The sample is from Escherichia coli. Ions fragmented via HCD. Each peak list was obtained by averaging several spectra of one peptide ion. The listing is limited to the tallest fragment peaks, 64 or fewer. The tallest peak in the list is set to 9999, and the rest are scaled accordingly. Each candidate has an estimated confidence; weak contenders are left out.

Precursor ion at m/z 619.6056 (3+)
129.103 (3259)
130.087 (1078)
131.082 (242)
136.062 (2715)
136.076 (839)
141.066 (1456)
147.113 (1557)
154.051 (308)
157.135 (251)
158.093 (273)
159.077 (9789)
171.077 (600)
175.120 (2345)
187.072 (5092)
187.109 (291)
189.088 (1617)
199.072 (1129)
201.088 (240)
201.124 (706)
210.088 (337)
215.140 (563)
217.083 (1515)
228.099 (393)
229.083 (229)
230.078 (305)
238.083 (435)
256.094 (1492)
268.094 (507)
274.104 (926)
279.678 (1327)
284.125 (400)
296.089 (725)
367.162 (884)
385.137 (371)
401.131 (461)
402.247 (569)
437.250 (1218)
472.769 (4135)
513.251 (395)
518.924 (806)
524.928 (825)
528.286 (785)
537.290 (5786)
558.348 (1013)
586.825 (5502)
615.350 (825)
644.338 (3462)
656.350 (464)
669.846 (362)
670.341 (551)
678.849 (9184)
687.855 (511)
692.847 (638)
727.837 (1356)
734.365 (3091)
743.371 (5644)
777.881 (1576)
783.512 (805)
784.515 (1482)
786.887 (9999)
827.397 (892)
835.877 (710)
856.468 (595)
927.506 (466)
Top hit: DASES[Phospho]DVEASLDRLNR 99%
Modifications: phosphorylation on S5 | Monoisotopic mass: 1855.7949 Da | Share of listed intensity explained: 72% | Bond coverage: 11 of 15 | Source protein: Succinate dehydrogenase flavoprotein subunit (sdhA, P0AC41) | Organism: Escherichia coli
Peak assignments:
mz,ion
175.120,y1
402.247,y3
558.348,y4
279.678,y4^2
437.250,y7^2
472.769,y8^2
537.290,y9^2
586.825,y10^2
644.338,y11^2
727.837,y12^2
835.877,y14^2
187.072,b2
274.104,b3
158.093,y1-NH3
656.350,y5-NH3
856.468,y7-NH3
927.506,y8-NH3
528.286,y9-H2O^2
678.849,y12-H3PO4^2
743.371,y13-H3PO4^2
786.887,y14-H3PO4^2
256.094,b3-H2O
385.137,b4-H2O
159.077,a2
189.088,SE-CO internal
199.072,SE-H2O internal
201.088,EA internal
201.124,SL internal
217.083,SE internal